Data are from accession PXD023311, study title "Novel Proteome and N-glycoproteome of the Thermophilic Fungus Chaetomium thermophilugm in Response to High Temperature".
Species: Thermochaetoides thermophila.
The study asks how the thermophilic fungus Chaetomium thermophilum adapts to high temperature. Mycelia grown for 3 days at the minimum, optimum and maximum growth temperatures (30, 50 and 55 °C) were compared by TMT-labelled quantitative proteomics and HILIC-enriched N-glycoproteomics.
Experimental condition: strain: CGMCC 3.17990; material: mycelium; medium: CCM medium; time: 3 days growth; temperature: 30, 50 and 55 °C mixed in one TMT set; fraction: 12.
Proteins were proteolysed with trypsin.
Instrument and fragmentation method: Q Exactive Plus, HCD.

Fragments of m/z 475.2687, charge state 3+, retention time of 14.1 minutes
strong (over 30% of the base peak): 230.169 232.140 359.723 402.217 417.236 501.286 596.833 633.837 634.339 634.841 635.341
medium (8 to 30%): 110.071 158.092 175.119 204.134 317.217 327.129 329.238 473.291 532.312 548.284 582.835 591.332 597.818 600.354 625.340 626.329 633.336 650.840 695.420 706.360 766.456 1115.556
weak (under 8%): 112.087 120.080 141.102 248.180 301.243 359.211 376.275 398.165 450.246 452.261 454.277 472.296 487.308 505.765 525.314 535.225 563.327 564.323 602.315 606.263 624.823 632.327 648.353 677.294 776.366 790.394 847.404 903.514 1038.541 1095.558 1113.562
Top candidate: [TMT6plex]-VFDDK[TMT6plex]EGR, 99%
Modifications: a TMT 6/10/11-plex tag on the N-terminus and a TMT 6/10/11-plex tag on K5 | Chemical formula: C57[13C]8H104N14[15N]2O19 | Share of listed intensity explained: 33% | Bonds covered: 6 of 7 | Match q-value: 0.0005 | Neutral mass: 1422.784 Da
Labelled peaks: 112.087 = imm(R-NH3), 120.080 = imm(F), 158.092 = y1-NH3+, 175.119 = y1+, 230.169 = whole tag, 232.140 = y2+, 301.243 = a1+, 329.238 = b1+, 359.723 = y4++, 417.236 = y5++, 532.312 = b5++, 548.284 = y7++, 591.332 = b3+, 596.833 = b6++, 625.340 = b7++, 706.360 = b4+, 1095.558 = y7+